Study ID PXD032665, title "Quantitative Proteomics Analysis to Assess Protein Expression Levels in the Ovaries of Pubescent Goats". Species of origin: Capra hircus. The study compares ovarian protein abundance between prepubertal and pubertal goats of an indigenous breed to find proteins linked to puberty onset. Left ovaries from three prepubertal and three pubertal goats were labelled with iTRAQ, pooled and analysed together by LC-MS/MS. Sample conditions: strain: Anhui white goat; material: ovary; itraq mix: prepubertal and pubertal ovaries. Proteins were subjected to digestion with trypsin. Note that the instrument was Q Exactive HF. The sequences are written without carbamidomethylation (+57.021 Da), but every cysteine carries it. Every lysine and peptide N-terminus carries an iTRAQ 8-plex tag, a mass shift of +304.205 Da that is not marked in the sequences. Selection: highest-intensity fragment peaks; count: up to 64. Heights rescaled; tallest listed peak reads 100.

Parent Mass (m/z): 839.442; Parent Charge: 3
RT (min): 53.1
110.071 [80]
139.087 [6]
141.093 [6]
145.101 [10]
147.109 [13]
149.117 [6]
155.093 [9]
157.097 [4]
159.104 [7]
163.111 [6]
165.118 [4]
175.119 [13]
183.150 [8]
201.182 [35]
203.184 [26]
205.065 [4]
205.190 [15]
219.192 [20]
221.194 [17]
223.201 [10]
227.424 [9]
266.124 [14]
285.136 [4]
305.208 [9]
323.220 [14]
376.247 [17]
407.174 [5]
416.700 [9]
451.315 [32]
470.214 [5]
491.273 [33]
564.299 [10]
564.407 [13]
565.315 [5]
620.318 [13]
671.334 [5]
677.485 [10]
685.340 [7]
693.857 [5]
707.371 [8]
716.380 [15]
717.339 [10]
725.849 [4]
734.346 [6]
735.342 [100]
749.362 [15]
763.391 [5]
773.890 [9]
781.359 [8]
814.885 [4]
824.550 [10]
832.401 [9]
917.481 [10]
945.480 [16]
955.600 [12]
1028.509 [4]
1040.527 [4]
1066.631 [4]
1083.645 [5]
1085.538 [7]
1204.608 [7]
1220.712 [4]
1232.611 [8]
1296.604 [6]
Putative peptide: ADEDPIM(ox)GFHQMFLLK (very strong)
PTMs: oxidation on M7
Calculated mass: 2515.3065 Da
Backbone bonds with an ion: 13 of 15
Protein match: Nuclear transport factor 2 (NUTF2, A0A452G0Y9)
Organism: Capra hircus
Precursor neutral mass: 2515.304 Da
Fragment assignments: imm(H) (110.071) | int(M(ox)G) (205.065) | int(HQ) (266.124) | int(FH) (285.136) | b1 (376.247) | int(QMF) (407.174) | y1 (451.315) | int(GFHQ) (470.214) | b2 (491.273) | y2 (564.407) | b3 (620.318) | y3 (677.485) | b10^2+ (717.339) | b4 (735.342) | b11^2+ (781.359) | y4 (824.550) | b5 (832.401) | a6 (917.481) | b6 (945.480) | y5 (955.600) | y6-NH3 (1066.631) | y6 (1083.645) | b8-CH4SO (1085.538) | y7 (1220.712) | b9-CH4SO (1232.611) | b9 (1296.604)